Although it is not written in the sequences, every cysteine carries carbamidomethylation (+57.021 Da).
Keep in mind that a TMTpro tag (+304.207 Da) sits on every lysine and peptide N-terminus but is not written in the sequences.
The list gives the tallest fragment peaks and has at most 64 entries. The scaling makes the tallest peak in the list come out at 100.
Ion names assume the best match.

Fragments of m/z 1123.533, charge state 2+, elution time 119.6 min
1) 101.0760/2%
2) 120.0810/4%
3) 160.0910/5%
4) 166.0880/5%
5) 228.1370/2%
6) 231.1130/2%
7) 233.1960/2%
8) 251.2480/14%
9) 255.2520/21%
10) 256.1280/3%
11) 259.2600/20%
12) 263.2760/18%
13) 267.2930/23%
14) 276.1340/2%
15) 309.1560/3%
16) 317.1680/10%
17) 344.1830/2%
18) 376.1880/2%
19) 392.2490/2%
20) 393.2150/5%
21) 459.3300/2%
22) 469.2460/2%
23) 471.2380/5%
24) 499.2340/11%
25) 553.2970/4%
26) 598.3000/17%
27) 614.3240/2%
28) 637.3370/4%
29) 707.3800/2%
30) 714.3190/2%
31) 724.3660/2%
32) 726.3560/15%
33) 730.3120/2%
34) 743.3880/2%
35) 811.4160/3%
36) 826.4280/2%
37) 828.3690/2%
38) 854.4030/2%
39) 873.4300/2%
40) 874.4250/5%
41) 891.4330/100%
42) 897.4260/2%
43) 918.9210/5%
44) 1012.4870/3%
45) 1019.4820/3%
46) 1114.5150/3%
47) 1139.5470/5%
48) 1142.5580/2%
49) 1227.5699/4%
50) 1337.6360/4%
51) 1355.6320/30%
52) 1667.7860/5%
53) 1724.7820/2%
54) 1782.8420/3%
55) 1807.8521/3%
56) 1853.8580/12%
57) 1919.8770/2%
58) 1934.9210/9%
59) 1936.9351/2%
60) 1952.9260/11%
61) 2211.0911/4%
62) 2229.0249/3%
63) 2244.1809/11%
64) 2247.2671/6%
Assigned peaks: {"y1 +F": 166.09, "y3 +VQ": 393.22, "y8": 891.43, "y9 +Q": 1019.48, "b1 +S": 392.25, "b4 +TGS": 637.34, "b5 +S": 724.37, "b6 +S": 811.42, "b8 +SN": 1012.49, "b10 +QS": 1227.57, "b11 +Q": 1355.63, "b15": 1667.79, "b16 +W": 1853.86, "b17 +V": 1952.93, "y2-H2O": 276.13, "y3-NH3": 376.19, "y8-H2O": 873.43, "y8-NH3": 874.43, "b11-H2O": 1337.64, "b17-H2O": 1934.92, "precursor-H2O^2": 1114.52, "internal-PGT": 256.13, "internal-GWVQ": 471.24, "internal-PGTGWV": 598.30, "Imm-F": 120.08}
Top candidate: STGSSSSNQSQPGTGWVQF
Certainty: 0.99
Modified residues: only the fixed ones; Molecular formula: C89[13C]7H145N25[15N]2O35; Monoisotopic mass: 2245.0572 Da; Cleavages seen: 11 of 18; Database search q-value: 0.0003

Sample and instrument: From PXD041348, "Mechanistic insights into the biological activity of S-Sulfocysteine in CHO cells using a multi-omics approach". The origin of the sample is Cricetulus griseus. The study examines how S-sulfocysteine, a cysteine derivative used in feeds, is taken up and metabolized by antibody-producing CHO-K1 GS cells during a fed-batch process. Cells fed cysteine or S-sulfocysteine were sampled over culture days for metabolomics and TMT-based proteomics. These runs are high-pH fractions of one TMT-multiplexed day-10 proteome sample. Experimental condition: run type: fraction series; strain: CHO-K1 GS; material: cells; extract: tryptic peptides, high pH reversed-phase fraction; fraction: fraction 3. The protease here was trypsin. The data come from timsTOF Pro.